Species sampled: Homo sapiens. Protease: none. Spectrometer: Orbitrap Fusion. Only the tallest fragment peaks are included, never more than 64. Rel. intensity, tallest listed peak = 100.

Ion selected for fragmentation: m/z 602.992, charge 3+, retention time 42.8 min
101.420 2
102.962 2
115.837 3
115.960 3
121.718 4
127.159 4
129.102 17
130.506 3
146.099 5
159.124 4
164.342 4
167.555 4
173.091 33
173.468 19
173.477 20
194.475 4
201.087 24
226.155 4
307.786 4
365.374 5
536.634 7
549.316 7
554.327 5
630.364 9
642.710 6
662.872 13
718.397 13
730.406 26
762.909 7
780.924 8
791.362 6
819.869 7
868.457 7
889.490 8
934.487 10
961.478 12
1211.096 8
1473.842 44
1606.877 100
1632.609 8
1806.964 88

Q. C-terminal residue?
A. Aspartate, D.

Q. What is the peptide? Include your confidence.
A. AEFAERSVAKLEKTID, 0.99

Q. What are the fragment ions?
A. 718.397: y6, 630.364: y11(2+), 1606.877: y14, 868.457: y15(2+), 201.087: b2, 791.362: b7, 961.478: b9, 730.406: b13(2+), 780.924: b14(2+), 173.091: a2, 1806.964: parent

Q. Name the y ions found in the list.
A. y6, y11, y14 and y15.

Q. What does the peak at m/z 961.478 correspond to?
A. The ion b9 gives the peak at m/z 961.478; it corresponds to the first 9 residues (AEFAERSVA), charge 1+.